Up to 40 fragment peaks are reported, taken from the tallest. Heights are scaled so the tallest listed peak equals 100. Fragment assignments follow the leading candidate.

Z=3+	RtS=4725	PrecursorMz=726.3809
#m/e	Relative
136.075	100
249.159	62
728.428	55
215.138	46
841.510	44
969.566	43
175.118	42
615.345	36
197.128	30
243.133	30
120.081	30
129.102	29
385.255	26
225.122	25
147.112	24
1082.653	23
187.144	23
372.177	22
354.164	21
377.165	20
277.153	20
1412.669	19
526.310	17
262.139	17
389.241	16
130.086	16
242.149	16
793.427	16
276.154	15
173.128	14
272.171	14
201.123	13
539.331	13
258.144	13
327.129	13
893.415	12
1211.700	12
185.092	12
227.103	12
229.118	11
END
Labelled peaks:
- y1 +K, 147.112
- y2 +E, 276.154
- y3 +I, 389.241
- y13(2+), 793.427
- b2 +LY, 277.153
- y1-18, 129.102
- y1-17, 130.086
- y2-18, 258.144
- a2, 249.159
- Imm-Y, 136.075
Match: LYSLDPEQKEMLIEVIEK (0.90)
Mods: none
Formula: C98H161N21O32S
Precursor error: -5.9 ppm
Intensity explained: 30%
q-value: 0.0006
Protein: AP-3 complex subunit beta-1 (Ap3b1, Q9Z1T1)
Observed mass: 2176.121 Da

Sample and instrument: Organism: Mus musculus. Experimental condition: material: male germ cells; fraction: fraction 2. The peptides result from digestion with trypsin. The peptide ions were fragmented by HCD; the mass spectrometer was Q Exactive HF.